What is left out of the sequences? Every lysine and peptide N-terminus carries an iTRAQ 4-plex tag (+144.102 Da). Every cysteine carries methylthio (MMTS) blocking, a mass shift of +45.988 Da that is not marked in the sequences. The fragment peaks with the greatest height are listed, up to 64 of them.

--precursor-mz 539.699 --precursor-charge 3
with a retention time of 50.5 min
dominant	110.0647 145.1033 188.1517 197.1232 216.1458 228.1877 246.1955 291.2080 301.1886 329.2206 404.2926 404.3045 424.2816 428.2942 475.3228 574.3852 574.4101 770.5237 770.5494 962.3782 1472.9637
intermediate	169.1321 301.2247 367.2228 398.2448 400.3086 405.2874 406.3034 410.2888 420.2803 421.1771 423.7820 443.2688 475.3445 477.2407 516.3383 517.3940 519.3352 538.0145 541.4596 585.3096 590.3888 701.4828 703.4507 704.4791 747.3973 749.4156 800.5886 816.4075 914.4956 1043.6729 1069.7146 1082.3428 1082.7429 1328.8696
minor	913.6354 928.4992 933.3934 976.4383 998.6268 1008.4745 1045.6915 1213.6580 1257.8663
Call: ALVFKPVVAIK
Chance of being right: 0.99
Theoretical neutral mass: 1616.0755 Da | Matched intensity: 26% | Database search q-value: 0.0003
Peak identities: 404.3045 y2; 475.3445 y3; 574.4101 y4; 770.5237 y6; 701.4828 y10 2+; 216.1458 b1; 428.2942 b3; 424.2816 b5 2+; 1043.6729 b7; 410.2888 b3-H2O; 188.1517 a1; 400.3086 a3

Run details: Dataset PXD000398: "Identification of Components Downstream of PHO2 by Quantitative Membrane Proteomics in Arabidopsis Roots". Sample: Arabidopsis thaliana. Conditions of this sample: material: root; fraction: SCX fraction 48. Protein digestion was performed with trypsin. MS used: TripleTOF 5600.